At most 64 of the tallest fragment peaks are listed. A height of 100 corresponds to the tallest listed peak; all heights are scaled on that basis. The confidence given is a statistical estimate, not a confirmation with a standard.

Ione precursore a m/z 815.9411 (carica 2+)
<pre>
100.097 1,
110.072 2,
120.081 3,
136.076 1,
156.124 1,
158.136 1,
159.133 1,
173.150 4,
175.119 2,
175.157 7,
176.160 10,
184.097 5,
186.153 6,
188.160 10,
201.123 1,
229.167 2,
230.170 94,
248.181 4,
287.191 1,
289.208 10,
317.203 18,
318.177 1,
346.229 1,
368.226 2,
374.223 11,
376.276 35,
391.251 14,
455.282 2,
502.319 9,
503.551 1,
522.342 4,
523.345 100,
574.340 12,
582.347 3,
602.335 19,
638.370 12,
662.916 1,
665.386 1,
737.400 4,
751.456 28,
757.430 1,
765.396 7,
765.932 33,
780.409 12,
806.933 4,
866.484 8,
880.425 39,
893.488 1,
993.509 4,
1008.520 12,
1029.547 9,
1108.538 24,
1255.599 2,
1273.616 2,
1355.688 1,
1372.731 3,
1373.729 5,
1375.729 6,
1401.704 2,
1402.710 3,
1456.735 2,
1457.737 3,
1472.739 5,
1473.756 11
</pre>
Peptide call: [TMT6plex]-SGK[Succinyl]YDLDFK[TMT6plex] (confidence 0.90)
PTMs: a TMT 6/10/11-plex tag on the N-terminus, succinylation on K3 and a TMT 6/10/11-plex tag on K9 | Elemental formula: C69[13C]8H117N13[15N]2O23 | Protein's organism: Mus musculus | Observed mass: 1629.868 Da
Peak labels: y2 at 523.345, intact tag at 230.170, b5 at 880.425, y1 at 376.276, y4 at 751.456, b7 at 1108.538, b3 at 602.335, b1 at 317.203, a3 at 574.340, y3 at 638.370, b2 at 374.223, a1 at 289.208, y6 at 1029.547, y5 at 866.484, b4 at 765.396, precursor-H2O++ at 806.933, b6 at 993.509, a4 at 737.400, immonium F at 120.081, b8 at 1255.599, immonium Y at 136.076, a2 at 346.229

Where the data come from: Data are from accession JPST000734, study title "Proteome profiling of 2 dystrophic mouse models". The sample comes from Mus musculus. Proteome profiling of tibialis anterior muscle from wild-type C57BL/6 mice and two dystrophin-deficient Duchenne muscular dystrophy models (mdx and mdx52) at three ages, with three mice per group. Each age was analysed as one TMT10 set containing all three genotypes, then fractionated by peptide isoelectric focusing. The sample: strain: C57BL/6 background; material: tibialis anterior muscle; health: mixed: healthy and Duchenne muscular dystrophy models; multiplexed genotypes: wild type, mdx, mdx52 (3 mice each); fraction: IEF fraction 22. The proteins were cleaved with trypsin. Fragmentation by HCD; spectra measured on Q Exactive.